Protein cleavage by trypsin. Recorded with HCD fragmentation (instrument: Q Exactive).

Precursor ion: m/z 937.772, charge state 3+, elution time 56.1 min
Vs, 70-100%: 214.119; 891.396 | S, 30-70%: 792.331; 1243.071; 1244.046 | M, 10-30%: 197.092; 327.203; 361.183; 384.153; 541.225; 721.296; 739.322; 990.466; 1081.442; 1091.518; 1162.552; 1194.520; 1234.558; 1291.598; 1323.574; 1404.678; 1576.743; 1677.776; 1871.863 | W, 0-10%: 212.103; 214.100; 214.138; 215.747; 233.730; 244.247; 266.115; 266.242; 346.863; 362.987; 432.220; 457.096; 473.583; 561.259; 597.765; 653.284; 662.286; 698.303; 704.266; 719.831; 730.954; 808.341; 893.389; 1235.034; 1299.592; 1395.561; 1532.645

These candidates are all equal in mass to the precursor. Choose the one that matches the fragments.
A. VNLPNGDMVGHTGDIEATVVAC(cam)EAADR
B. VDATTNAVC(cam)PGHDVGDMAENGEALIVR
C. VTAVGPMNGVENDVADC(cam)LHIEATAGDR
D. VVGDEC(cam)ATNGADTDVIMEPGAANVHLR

The answer is A. Matching the b and y ions to the spectrum gives 19 for A, 1 for B, 1 for C and 1 for D.

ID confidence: very high
Peak identities:
ion	m/z
b2	214.119
y8	891.396
y7	792.331
y24++	1243.071
y9	990.466
y6	721.296
y10	1091.518
y11	1162.552
y12	1291.598
y18	1871.863
y13	1404.678
y16	1677.776
b2-NH3	197.092
b3	327.203
y15	1576.743
y23++	1194.520
int(PNGD)	384.153
y24-NH3++	1234.558
y3	361.183
y25++	1299.592
y4	432.220
y5	561.259
int(PN)	212.103
y6-NH3	704.266